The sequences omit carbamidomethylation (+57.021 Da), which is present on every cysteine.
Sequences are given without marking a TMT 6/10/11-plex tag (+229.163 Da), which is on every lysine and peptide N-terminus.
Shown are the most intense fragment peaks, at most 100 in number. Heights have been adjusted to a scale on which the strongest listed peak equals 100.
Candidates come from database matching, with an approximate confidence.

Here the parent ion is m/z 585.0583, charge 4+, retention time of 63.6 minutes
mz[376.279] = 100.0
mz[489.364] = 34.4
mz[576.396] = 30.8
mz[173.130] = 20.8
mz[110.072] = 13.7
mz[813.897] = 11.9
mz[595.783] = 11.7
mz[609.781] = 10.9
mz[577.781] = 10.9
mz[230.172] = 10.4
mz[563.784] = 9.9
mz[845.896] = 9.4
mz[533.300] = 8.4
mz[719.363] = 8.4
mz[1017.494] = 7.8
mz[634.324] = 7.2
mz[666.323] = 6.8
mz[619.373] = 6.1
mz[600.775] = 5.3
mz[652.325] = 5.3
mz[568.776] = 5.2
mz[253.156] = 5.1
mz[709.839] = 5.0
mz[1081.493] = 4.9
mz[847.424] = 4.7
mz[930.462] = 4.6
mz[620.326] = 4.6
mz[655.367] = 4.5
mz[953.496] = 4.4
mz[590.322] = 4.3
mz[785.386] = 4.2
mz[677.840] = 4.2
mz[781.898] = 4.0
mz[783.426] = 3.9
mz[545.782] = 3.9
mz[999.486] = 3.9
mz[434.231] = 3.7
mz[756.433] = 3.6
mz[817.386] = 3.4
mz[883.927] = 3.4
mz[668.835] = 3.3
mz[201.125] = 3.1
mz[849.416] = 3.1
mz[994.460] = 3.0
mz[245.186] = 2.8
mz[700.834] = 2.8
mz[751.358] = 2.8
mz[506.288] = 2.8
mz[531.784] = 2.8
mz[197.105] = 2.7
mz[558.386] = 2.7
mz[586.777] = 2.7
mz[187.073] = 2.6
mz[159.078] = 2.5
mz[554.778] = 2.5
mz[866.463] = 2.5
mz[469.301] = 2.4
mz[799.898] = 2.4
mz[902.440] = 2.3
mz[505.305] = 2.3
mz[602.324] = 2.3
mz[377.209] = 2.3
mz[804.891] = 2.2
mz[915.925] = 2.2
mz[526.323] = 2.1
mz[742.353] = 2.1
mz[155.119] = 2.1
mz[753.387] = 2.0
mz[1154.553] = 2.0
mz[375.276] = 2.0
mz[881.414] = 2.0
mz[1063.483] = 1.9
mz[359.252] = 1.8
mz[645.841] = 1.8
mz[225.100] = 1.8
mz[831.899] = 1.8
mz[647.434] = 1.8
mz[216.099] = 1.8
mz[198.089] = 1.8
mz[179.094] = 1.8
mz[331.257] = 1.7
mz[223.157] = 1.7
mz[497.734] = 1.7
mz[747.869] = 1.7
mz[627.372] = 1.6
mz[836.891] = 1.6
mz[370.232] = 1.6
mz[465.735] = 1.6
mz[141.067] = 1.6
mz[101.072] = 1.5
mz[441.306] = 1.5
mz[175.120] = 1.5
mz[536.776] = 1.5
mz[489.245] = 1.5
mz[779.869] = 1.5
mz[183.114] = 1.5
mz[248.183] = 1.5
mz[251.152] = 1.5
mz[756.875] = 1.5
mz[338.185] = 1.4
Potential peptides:
#1 M[+15.9949]GVGEQM[+15.9949]SHISTGGGASLK: 99%
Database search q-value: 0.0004
Organism: Desulfitobacterium hafniense
Residues the ladder does not order: T12-G14
Identified fragments:
101.072 imm. Q
110.072 imm. H
141.067 TG-H2O internal
159.078 TG internal
173.130 IS-CO internal
183.114 IS-H2O internal
187.073 GE internal
197.105 SH-CO internal
198.089 TGG-H2O internal
201.125 IS internal
216.099 TGG internal
223.157 HI-CO internal
225.100 SH internal
230.172 cleaved tag
245.186 y2^2
251.152 HI internal
338.185 SHI internal
359.252 y1-NH3
370.232 b2-CH4SO
376.279 y1
377.209 b1
434.231 b2
469.301 b3-CH4SO
489.364 y2
505.305 a3
526.323 b4-CH4SO
533.300 b3
558.386 y3-H2O
576.396 y3
590.322 b4
600.775 b9-H2O^2
609.781 b9^2
647.434 y4
655.367 b5-CH4SO
666.323 b10^2
700.834 b11-H2O^2
709.839 b11^2
719.363 b5
751.358 b12-H2O^2
779.869 b13-H2O^2
783.426 b6-CH4SO
817.386 b14^2
836.891 b15-H2O^2
845.896 b15^2
847.424 b6
881.414 b16^2
915.925 b17-H2O^2
930.462 b7-CH4SO
994.460 b7
1017.494 b8-CH4SO
1063.483 b8-H2O
1081.493 b8
1154.553 b9-CH4SO

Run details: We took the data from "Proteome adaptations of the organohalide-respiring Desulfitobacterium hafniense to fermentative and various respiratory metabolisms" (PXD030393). Taxon: Desulfitobacterium hafniense DCB-2. Recorded for this sample: strain: DCB-2; material: cells; extract: OFF-Gel peptide fraction; fraction: 09. The proteins had been digested by trypsin. The fragmentation method was HCD, and the measurements were made on Orbitrap Fusion Lumos.